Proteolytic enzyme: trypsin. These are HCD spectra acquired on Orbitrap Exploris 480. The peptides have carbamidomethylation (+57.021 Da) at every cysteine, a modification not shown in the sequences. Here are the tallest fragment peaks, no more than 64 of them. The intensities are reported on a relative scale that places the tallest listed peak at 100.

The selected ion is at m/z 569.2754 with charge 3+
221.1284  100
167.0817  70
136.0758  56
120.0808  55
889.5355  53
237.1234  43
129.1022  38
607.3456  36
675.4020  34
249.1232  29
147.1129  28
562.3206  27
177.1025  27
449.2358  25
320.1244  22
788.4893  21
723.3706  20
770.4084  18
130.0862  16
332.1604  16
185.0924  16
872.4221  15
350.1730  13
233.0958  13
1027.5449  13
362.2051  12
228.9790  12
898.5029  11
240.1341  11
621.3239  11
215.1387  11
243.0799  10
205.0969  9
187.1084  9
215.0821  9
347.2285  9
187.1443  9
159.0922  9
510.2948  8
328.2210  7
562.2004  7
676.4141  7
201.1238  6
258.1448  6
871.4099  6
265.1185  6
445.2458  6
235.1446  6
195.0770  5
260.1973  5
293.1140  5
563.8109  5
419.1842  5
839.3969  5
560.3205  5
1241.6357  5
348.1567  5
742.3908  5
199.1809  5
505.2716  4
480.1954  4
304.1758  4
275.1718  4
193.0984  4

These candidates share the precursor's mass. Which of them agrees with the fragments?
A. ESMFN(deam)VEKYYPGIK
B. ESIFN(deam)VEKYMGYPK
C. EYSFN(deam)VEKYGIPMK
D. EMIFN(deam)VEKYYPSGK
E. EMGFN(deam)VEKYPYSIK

Candidate E.

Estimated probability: 99%
Peaks accounted for:
120.0808,imm(F)
129.1022,y1-18
130.0862,y1-17
136.0758,imm(Y)
147.1129,y1
233.0958,a2
243.0799,b2-18
260.1973,y2
304.1758,y5^2
320.1244,GFN(deam) internal
347.2285,y3
348.1567,PYS internal
505.2716,y8-18^2
510.2948,y4
562.2004,b5-18
563.8109,y9^2
607.3456,y5
621.3239,y10^2
723.3706,y12^2
770.4084,y6
898.5029,y7
1027.5449,y8
1241.6357,y10